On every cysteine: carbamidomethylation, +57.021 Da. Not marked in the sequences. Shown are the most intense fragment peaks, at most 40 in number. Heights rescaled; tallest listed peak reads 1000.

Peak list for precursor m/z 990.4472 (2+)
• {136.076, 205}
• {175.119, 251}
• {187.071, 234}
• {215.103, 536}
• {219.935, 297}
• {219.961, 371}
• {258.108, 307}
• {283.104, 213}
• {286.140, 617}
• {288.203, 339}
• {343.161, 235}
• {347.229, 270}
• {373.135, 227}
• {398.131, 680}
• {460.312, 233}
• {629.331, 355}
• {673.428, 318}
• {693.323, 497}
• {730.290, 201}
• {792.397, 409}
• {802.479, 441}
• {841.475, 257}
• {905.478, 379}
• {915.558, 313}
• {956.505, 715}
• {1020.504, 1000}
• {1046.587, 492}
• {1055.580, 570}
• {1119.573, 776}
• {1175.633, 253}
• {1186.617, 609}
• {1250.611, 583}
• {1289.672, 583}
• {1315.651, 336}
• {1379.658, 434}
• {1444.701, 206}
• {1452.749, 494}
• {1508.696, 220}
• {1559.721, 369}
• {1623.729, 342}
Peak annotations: [(175.119, "y1"), (288.203, "y2"), (693.323, "y5"), (792.397, "y6"), (905.478, "y7"), (1020.504, "y8"), (1119.573, "y9"), (1250.611, "y10"), (1379.658, "y11"), (1508.696, "y12"), (1623.729, "y13"), (215.103, "b2"), (286.140, "b3"), (730.290, "b7"), (629.331, "y5-CH4SO"), (841.475, "y7-CH4SO"), (956.505, "y8-CH4SO"), (1055.580, "y9-CH4SO"), (1186.617, "y10-CH4SO"), (1315.651, "y11-CH4SO"), (1444.701, "y12-CH4SO"), (1559.721, "y13-CH4SO"), (258.108, "DAA internal"), (373.135, "DAAD internal")]
Possible peptides:
1. VDAADEEMVDLVEM(ox)EIR - 0.99
PTMs: oxidation on M14; Chemical formula: C81H134N20O33S2; Monoisotopic mass: 1978.8864 Da; Matched intensity: 65%; Cleavages seen: 13 of 16; Measured neutral mass: 1978.880 Da; Order not shown by the fragments: V1-D2, E13-E15
Likely co-fragmented peptide: EGNDLYNEMIEGGVISLK, charge 2, m/z 990.99; its peaks: b2 187.071, y3 347.229, y4 460.312, y7 673.428, y9 915.558, y10 1046.587, y11 1175.633, y12 1289.672, y13 1452.749

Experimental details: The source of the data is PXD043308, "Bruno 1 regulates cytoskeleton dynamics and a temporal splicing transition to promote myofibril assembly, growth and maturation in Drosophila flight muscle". Organism(s): Drosophila melanogaster. Recorded for this sample: material: flight muscle. Digestion: trypsin. MS/MS on Q Exactive HF, fragmentation by HCD.